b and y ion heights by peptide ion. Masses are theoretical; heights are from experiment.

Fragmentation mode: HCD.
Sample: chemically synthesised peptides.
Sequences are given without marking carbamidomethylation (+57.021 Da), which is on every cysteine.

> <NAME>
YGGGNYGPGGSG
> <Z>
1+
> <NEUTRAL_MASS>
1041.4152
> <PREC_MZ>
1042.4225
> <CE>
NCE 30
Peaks
- 220.09 3 <y3>
- 221.09 2 <b2>
- 277.11 7 <y4>
- 278.11 6 <b3>
- 335.14 11 <b4>
- 374.17 100 <y5>
- 431.19 82 <y6>
- 449.18 18 <b5>
- 594.25 29 <y7>
- 612.24 15 <b6>
- 669.26 12 <b7>
- 708.29 15 <y8>
- 765.32 5 <y9>
- 766.32 7 <b8>
- 822.34 6 <y10>
- 823.34 3 <b9>
- 879.36 4 <y11>
- 880.36 4 <b10>
- 967.39 5 <b11>

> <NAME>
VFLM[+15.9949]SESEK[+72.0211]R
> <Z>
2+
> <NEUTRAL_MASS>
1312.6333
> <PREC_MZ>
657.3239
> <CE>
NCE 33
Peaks
- 175.12 14 <y1>
- 247.14 55 <b2>
- 360.23 14 <b3>
- 375.24 16 <y2>
- 477.71 6 <y7^2+>
- 504.28 5 <y3>
- 507.26 3 <b4>
- 534.26 9 <y8^2+>
- 591.31 28 <y4>
- 607.79 2 <y9^2+>
- 720.35 19 <y5>
- 807.38 100 <y6>
- 954.42 51 <y7>
- 1067.50 33 <y8>
- 1214.57 3 <y9>

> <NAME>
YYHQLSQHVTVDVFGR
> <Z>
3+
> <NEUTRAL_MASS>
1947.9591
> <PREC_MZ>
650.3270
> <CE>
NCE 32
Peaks
- 175.12 8 <y1>
- 327.13 3 <b2>
- 379.21 9 <y3>
- 464.19 16 <b3>
- 478.28 25 <y4>
- 529.25 22 <b8^2+>
- 578.78 8 <b9^2+>
- 592.25 9 <b4>
- 593.30 19 <y5>
- 622.82 2 <y11^2+>
- 629.30 3 <b10^2+>
- 679.36 8 <y12^2+>
- 692.37 21 <y6>
- 705.34 7 <b5>
- 743.39 12 <y13^2+>
- 792.37 5 <b6>
- 793.42 100 <y7>
- 811.92 24 <y14^2+>
- 892.49 36 <y8>
- 920.43 13 <b7>
- 1029.55 10 <y9>
- 1057.48 3 <b8>
- 1244.64 5 <y11>
- 1357.72 4 <y12>

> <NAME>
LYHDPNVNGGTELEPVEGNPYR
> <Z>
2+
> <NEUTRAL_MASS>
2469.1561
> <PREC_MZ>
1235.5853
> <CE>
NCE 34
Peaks
- 175.12 52 <y1>
- 277.15 5 <b2>
- 414.21 94 <b3>
- 435.24 24 <y3>
- 529.24 100 <b4>
- 549.28 5 <y4>
- 606.30 47 <y5>
- 735.34 16 <y6>
- 740.34 12 <b6>
- 839.40 18 <b7>
- 931.46 91 <y8>
- 953.45 10 <b8>
- 1060.51 26 <y9>
- 1097.51 8 <y20^2+>
- 1173.59 21 <y10>
- 1302.63 7 <y11>
- 1403.68 12 <y12>
- 1460.70 12 <y13>
- 1517.72 35 <y14>
- 1539.71 6 <b14>
- 1631.77 42 <y15>
- 1730.83 9 <y16>
- 1941.93 56 <y18>

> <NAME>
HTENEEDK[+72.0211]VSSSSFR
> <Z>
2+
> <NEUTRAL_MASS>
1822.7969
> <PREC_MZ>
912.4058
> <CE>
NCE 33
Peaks
- 175.12 62 <y1>
- 239.11 100 <b2>
- 482.20 13 <b4>
- 583.28 19 <y5>
- 611.24 19 <b5>
- 670.32 72 <y6>
- 769.38 28 <y7>
- 855.31 12 <b7>
- 969.50 63 <y8>
- 1055.43 10 <b8>
- 1084.53 47 <y9>
- 1154.50 12 <b9>
- 1213.57 40 <y10>
- 1342.61 20 <y11>
- 1456.66 45 <y12>
- 1585.70 80 <y13>
- 1686.75 50 <y14>

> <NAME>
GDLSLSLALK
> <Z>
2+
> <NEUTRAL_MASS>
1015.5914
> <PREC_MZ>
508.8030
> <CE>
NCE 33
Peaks
- 147.11 31 <y1>
- 173.06 8 <b2>
- 260.20 5 <y2>
- 266.18 3 <y5^2+>
- 286.14 2 <b3>
- 331.23 44 <y3>
- 373.17 22 <b4>
- 486.26 12 <b5>
- 531.35 100 <y5>
- 644.43 95 <y6>
- 870.49 24 <b9>

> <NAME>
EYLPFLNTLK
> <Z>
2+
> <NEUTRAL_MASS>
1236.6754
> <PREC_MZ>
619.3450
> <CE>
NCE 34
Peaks
- 147.11 37 <y1>
- 260.20 5 <y2>
- 293.11 51 <b2>
- 361.24 5 <y3>
- 416.75 24 <y7^2+>
- 475.29 8 <y4>
- 588.37 18 <y5>
- 735.44 23 <y6>
- 832.49 100 <y7>
- 945.58 8 <y8>

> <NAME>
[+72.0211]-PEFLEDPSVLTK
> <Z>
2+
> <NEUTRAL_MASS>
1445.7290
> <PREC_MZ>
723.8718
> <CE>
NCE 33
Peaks
- 147.11 9 <y1>
- 170.08 62 <b1>
- 248.16 11 <y2>
- 299.12 100 <b2>
- 361.24 22 <y3>
- 446.19 37 <b3>
- 460.31 6 <y4>
- 547.34 2 <y5>
- 559.28 7 <b4>
- 644.40 76 <y6>
- 688.32 1 <b5>
- 759.42 20 <y7>
- 888.47 40 <y8>
- 900.40 2 <b7>
- 1001.55 27 <y9>
- 1148.62 12 <y10>
- 1277.66 4 <y11>

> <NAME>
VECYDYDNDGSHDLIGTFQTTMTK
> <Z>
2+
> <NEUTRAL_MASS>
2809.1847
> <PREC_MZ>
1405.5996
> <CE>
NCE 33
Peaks
- 147.11 29 <y1>
- 229.12 30 <b2>
- 248.16 58 <y2>
- 379.20 56 <y3>
- 389.15 72 <b3>
- 480.25 45 <y4>
- 581.30 62 <y5>
- 667.24 34 <b5>
- 856.42 24 <y7>
- 1014.49 100 <y9>
- 1127.58 34 <y10>